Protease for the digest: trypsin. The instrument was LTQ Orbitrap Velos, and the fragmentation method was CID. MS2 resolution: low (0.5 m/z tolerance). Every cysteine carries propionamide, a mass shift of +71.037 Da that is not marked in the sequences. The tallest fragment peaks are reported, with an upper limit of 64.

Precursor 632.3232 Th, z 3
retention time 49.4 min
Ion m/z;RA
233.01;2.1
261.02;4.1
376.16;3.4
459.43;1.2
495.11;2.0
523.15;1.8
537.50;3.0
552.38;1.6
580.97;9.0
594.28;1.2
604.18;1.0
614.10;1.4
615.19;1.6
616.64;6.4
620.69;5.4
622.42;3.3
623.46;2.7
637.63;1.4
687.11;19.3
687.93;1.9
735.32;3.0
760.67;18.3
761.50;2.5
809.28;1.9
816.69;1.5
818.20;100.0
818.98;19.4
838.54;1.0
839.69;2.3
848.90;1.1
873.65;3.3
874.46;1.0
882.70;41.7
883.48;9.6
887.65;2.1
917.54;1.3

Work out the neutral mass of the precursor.
M = (m/z − 1.00728) × 3 = 1893.948 Da.

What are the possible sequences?
MEDFVISGVTLNKNEAK
Reliability: almost certain, 99%

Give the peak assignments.
a2: 233.01
b2: 261.02
b3: 376.16
y10++: 537.50
y11++: 580.97
b5: 622.42
y13++: 687.11
b6: 735.32
y14++: 760.67
y15++: 818.20
b15++: 839.69
y16-H2O++: 873.65
y16++: 882.70

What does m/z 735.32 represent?
The ion b6 accounts for m/z 735.32: the first 6 residues (MEDFVI), charge 1+.

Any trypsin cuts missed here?
1, located after K13.